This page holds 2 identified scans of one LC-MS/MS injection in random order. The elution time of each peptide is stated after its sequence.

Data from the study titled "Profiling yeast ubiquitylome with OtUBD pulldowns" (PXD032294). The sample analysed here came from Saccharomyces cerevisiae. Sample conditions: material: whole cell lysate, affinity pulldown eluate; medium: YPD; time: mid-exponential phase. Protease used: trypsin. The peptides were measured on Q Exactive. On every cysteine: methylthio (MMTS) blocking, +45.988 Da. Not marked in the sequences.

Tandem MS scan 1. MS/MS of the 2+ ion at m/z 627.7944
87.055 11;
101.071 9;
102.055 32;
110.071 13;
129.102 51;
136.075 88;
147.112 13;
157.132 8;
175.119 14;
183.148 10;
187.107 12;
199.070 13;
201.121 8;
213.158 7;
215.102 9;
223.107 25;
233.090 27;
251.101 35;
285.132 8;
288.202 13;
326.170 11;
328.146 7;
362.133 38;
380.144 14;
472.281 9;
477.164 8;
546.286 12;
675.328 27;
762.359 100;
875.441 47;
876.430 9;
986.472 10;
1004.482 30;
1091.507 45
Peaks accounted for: 175.119: y1, 288.202: y2, 546.286: y4, 675.328: y5, 762.359: y6, 875.441: y7, 1004.482: y8, 1091.507: y9, 251.101: b2, 380.144: b3, 986.472: y8-H2O, 233.090: b2-H2O, 362.133: b3-H2O, 223.107: a2, 201.121: int IS, 102.055: imm E, 136.075: imm Y
Possible sequences:
1) YSEISEEEIR, 99%
RT (min): 67.6

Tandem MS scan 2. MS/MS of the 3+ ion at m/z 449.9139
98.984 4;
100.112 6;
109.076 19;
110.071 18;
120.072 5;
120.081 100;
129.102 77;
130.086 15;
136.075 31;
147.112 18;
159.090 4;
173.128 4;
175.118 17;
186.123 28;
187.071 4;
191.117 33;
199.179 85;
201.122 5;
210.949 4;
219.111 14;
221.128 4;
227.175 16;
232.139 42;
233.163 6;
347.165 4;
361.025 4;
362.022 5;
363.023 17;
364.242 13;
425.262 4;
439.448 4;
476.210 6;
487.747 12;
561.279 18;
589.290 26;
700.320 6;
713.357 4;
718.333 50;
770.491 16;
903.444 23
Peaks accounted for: 175.118: y1, 232.139: y2, 347.165: y3, 476.210: y4, 589.290: y5, 718.333: y6, 903.444: y8, 487.747: y9^2, 561.279: y10^2, 227.175: b2, 700.320: y6-H2O, 199.179: a2, 186.123: int GK, 191.117: int FA-CO, 219.111: int FA, 120.081: imm F
Possible sequences:
1) LIFAGKQ[+0.9840]LEDGR, 99%
RT (min): 88.0